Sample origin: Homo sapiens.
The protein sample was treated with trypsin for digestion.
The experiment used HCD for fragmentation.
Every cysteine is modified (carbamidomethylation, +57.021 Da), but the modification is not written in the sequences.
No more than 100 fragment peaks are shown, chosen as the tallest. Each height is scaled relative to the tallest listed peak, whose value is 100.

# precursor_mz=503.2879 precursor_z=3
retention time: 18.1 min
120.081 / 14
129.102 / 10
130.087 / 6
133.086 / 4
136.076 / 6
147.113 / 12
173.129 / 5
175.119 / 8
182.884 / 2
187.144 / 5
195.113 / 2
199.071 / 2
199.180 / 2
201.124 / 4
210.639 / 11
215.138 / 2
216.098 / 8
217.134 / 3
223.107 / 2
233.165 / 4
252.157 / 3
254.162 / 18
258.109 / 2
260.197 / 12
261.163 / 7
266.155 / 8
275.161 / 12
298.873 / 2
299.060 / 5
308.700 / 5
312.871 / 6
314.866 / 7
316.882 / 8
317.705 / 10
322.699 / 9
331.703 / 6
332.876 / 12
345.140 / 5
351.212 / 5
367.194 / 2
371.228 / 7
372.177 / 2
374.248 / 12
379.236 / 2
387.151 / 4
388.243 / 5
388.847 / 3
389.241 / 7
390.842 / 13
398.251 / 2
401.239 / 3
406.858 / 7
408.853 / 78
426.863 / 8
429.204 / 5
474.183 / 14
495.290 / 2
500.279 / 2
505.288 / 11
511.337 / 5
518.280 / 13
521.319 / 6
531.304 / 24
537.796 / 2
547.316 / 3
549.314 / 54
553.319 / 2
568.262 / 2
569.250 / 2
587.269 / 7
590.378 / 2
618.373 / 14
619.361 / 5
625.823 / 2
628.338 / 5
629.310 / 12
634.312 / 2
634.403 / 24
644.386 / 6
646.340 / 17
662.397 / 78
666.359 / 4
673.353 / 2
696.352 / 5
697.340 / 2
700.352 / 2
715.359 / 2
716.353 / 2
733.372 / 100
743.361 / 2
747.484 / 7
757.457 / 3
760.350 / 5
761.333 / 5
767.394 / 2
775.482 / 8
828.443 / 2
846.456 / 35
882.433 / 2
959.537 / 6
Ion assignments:
ion	m/z
y1	147.113
y2	260.197
y3	389.241
y4	518.280
y5	646.340
y6	733.372
y6²⁺	367.194
y7	846.456
y8	959.537
b2	254.162
b3	351.212
b5	549.314
b5²⁺	275.161
b6	662.397
b6²⁺	331.703
b7	775.482
b7²⁺	388.243
y1-H2O	129.102
y1-NH3	130.087
y3-H2O	371.228
y5-NH3	629.310
y6-H2O	715.359
y7-H2O	828.443
b5-H2O	531.304
b5-H2O²⁺	266.155
b6-H2O	644.386
b6-H2O²⁺	322.699
b7-H2O²⁺	379.236
a5	521.319
a6	634.403
a7	747.484
internal LS-CO	173.129
internal TL-CO	187.144
internal PP	195.113
internal LS	201.124
internal TL	215.138
internal SQ	216.098
internal QE	258.109
internal SQE	345.140
internal EQ[+0.9840]I	372.177
internal QEQ[+0.9840]	387.151
internal SQEQ[+0.9840]	474.183
Best hit: PRPPTLLSQEQ[+0.9840]IK
Confidence in the match: high
Mods: deamidation on Q11
Molecular formula: C67H114N18O21
Calculated monoisotopic mass: 1506.8406 Da
Precursor neutral mass: 1506.842 Da